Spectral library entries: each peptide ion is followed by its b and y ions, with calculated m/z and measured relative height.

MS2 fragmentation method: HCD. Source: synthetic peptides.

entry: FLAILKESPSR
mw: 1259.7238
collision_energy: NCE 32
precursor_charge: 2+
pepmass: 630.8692
m/e,Intensity,Annotation
175.119,7,y1
261.160,65,b2
332.197,91,b3
352.190,10,y6++
359.204,9,y3
408.732,14,y7++
445.281,29,b4
446.236,32,y4
465.274,15,y8++
500.793,58,y9++
557.335,22,y10++
558.365,4,b5
575.278,48,y5
703.373,81,y6
815.503,4,b7
816.457,100,y7
902.535,2,b8
929.541,28,y8
1000.579,57,y9
1113.663,2,y10

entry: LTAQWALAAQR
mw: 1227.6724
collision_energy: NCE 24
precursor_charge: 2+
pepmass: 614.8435
m/e,Intensity,Annotation
175.119,14,y1
215.139,36,b2
303.178,10,y2
374.215,29,y3
414.235,23,b4
445.252,42,y4
472.259,16,y8++
507.778,15,y9++
558.336,43,y5
600.314,25,b5
629.373,87,y6
671.351,15,b6
784.435,9,b7
815.452,100,y7
943.511,19,y8
1014.548,35,y9
1115.596,6,y10

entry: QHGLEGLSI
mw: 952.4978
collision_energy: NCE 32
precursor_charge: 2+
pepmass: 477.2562
m/e,Intensity,Annotation
110.071,18,immonium H
132.102,100,y1
219.134,43,y2
266.125,4,b2
323.146,5,b3
436.230,4,b4
622.294,17,b6
735.378,18,b7

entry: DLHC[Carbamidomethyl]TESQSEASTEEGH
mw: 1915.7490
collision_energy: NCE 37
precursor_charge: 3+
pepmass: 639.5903
m/e,Intensity,Annotation
156.077,100,y1
213.098,55,y2
229.118,8,b2
330.135,2,y6++
342.141,27,y3
366.177,37,b3
378.653,6,b6++
422.169,5,b7++
471.183,20,y4
486.198,3,b8++
526.208,20,b4
529.714,3,b9++
572.231,16,y5
627.255,13,b5
659.263,32,y6
730.300,25,y7
756.298,26,b6
843.330,12,b7
859.343,6,y8
946.375,10,y9
971.389,7,b8

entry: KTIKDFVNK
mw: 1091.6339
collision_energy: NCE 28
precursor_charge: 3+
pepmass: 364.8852
m/e,Intensity,Annotation
147.113,40,y1
230.150,6,b2
254.150,9,y4++
261.156,85,y2
293.682,6,b5++
343.234,11,b3
360.224,51,y3
375.711,36,y6++
416.750,2,b7++
432.253,23,y7++
471.329,4,b4
473.771,11,b8++
482.777,87,y8++
507.293,45,y4
622.320,79,y5
750.414,100,y6
832.493,4,b7
863.499,2,y7

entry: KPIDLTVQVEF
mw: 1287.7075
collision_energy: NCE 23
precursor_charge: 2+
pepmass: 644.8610
m/e,Intensity,Annotation
166.086,38,y1
226.155,1,b2
295.129,34,y2
339.239,4,b3
384.237,2,b7++
394.197,16,y3
448.266,36,b8++
454.266,3,b4
497.800,48,b9++
522.256,11,y4
562.322,74,b10++
567.350,9,b5
621.324,3,y5
668.398,9,b6
722.372,2,y6
767.466,33,b7
895.525,76,b8
994.593,100,b9
1123.636,39,b10

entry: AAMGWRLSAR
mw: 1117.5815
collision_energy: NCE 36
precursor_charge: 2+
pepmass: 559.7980
m/e,Intensity,Annotation
143.081,22,b2
175.119,100,y1
246.156,7,y2
274.122,2,b3
331.143,3,b4
333.188,16,y3
394.730,2,y6++
423.241,7,y7++
446.272,35,y4
488.761,10,y8++
524.279,9,y9++
673.324,10,b6
845.474,3,y7
873.440,11,b8
944.477,24,b9

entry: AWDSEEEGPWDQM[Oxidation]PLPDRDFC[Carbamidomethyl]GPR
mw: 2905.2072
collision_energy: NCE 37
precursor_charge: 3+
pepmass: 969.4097
m/e,Intensity,Annotation
175.119,14,y1
258.124,93,b2
272.172,8,y2
329.193,12,y3
373.151,36,b3
454.214,19,y7++
460.183,10,b4
489.224,7,y4
560.254,27,y9++
589.225,5,b5
616.796,3,y10++
636.292,100,y5
665.322,54,y11++
718.268,3,b6
738.840,5,y12++
751.319,20,y6
802.869,31,y13++
860.383,7,y14++
907.420,29,y7
953.422,7,y15++
1001.949,8,y16++
1022.447,5,y8
1030.459,14,y17++
1094.981,3,y18++
1119.500,15,y9
1159.502,3,y19++
1329.637,3,y11

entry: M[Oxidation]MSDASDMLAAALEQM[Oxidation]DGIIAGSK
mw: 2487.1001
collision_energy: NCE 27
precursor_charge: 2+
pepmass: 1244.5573
m/e,Intensity,Annotation
147.113,12,y1
279.083,12,b2
291.166,59,y3
362.203,82,y4
475.287,47,y5
481.142,18,b4
552.179,18,b5
645.393,41,y7
754.238,24,b7
760.420,18,y8
885.279,24,b8
907.455,18,y9
998.363,35,b9
1035.514,35,y10
1069.400,24,b10
1140.437,35,b11
1164.557,65,y11
1211.474,18,b12
1277.641,82,y12
1324.558,18,b13
1348.678,94,y13
1419.715,100,y14
1490.752,94,y15
1603.836,29,y16
1734.876,12,y17
1936.935,12,y19